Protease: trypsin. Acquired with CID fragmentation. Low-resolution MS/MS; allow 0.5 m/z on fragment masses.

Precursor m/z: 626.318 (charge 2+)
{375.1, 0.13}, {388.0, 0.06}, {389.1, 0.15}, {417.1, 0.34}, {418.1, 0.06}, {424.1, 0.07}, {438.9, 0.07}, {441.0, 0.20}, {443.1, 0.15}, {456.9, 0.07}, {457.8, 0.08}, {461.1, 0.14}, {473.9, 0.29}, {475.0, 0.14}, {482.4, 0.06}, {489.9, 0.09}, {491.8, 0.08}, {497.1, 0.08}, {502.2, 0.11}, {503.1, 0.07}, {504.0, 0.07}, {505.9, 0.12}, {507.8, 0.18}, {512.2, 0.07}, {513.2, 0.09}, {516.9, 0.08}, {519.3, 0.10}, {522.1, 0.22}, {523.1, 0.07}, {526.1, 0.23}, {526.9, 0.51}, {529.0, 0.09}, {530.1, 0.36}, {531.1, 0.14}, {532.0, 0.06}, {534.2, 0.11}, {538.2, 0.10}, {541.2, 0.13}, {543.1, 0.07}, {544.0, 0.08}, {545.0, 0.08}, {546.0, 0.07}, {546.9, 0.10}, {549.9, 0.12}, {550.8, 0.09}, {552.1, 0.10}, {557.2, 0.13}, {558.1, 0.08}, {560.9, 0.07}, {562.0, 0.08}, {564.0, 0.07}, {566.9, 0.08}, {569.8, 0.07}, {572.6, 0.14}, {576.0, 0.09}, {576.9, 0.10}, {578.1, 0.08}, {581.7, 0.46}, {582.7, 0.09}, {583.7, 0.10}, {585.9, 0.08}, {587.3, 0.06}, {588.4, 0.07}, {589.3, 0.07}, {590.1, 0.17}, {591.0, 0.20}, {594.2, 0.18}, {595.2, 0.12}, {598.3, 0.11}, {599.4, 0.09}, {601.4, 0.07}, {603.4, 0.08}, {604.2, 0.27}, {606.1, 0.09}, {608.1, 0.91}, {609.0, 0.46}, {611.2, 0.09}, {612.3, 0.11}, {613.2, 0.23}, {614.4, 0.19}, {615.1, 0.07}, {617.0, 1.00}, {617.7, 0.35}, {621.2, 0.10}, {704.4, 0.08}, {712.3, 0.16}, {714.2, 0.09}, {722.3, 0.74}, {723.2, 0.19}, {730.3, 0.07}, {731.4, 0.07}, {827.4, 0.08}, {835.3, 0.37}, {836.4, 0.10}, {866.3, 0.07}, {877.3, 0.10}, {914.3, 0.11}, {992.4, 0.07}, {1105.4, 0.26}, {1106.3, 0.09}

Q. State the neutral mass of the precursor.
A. 1250.621 Da; that is (m/z − 1.00728) times 2.

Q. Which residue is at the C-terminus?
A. It is lysine (K).

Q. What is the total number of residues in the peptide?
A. 11 residues long.

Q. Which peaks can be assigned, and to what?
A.
m/z 375.1: y3 +DLK
m/z 522.1: y4 +M[+15.9949]
m/z 621.2: y5 +V
m/z 722.3: y6 +T
m/z 835.3: y7 +L
m/z 491.8: y8^2 +F
m/z 417.1: b4
m/z 530.1: b5 +L
m/z 730.3: b7 +TV
m/z 877.3: b8 +M[+15.9949]
m/z 992.4: b9 +D
m/z 1105.4: b10 +L
m/z 604.2: y5-NH3
m/z 704.4: y6-H2O
m/z 512.2: b5-H2O
m/z 613.2: b6-H2O
m/z 712.3: b7-H2O
m/z 389.1: a4
m/z 617.0: p-H2O^2
m/z 523.1: y4 13C
m/z 531.1: b5 13C
m/z 723.2: y6 13C
m/z 836.4: y7 13C
m/z 1106.3: b10 13C

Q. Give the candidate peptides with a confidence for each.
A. [-17.0265]-QTGFLTVM[+15.9949]DLK
How sure: very high, 99%
Lower-ranked matches: none

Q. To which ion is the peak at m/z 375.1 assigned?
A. That's y3 at m/z 375.1, in other words the last 3 residues (DLK), charge 1+.

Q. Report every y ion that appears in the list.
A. y3, y4, y5, y6, y7 and y8.

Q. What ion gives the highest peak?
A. At m/z 617.0 the ion is p-H2O^2, which denotes the whole peptide after loss of water.